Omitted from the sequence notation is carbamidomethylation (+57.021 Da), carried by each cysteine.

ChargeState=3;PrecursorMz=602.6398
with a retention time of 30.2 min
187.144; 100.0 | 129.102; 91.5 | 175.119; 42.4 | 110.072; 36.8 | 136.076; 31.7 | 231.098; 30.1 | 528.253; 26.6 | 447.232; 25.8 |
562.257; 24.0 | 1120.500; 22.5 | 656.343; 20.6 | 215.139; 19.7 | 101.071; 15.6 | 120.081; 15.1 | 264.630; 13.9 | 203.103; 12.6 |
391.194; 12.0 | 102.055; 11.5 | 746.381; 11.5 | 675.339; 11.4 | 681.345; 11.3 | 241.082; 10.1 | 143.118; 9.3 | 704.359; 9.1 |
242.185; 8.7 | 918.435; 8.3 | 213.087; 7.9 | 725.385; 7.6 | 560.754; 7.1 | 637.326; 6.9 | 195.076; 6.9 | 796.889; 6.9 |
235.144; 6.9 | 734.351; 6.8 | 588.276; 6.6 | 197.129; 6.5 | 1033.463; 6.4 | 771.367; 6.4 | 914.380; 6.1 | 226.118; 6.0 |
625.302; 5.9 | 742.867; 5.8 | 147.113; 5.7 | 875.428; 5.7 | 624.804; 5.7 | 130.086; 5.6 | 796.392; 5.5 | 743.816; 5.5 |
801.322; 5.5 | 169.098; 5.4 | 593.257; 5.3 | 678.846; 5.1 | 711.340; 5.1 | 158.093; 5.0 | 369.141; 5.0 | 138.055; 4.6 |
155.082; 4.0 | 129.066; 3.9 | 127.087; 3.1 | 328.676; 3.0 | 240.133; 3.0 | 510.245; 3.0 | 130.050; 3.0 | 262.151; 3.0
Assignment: TLTELKSDFDKHTDR
Reliability: very strong, 99%
Modified residues: none
Calculated monoisotopic mass: 1804.8955 Da
Backbone bonds with an ion: 11 of 14
Protein match: Inhibitor of nuclear factor kappa-B kinase-interacting protein (IKBIP, Q70UQ0)
Species: Homo sapiens
Observed mass: 1804.898 Da
Order not fixed by the main ion series: T1-L2, T3-E4, T13-D14
Labelled peaks: y1 = 175.119; y3 = 391.194; y4 = 528.253; y4++ = 264.630; y5 = 656.343; y5++ = 328.676; y6 = 771.367; y7 = 918.435; y8 = 1033.463; y9 = 1120.500; y9++ = 560.754; y10++ = 624.804; y11++ = 681.345; y13++ = 796.392; b2 = 215.139; y1-NH3 = 158.093; y4-H2O = 510.245; b2-H2O = 197.129; a2 = 187.144; int TE-CO = 203.103; int TE-H2O = 213.087; int TE = 231.098; int LK = 242.185; imm E = 102.055; imm H = 110.072; imm F = 120.081; y10++ iso1 = 625.302; y13++ iso1 = 796.889
Likely interfering peptide: EEQM[+15.9949]ERLEALDANSR (3+), giving y2 = 262.151; y4 = 447.232; y5 = 562.257; y6 = 675.339; y7 = 746.381

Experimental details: Organism(s): Homo sapiens. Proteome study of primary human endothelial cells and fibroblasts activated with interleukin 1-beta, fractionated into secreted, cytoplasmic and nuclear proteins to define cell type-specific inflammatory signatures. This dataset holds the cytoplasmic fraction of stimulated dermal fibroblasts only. Experimental condition: material: primary fibroblasts; treatment: interleukin 1-beta; extract: cytoplasmic fraction; method: Q Exactive, data-dependent, label-free. The peptides result from digestion with trypsin. Fragmentation = HCD.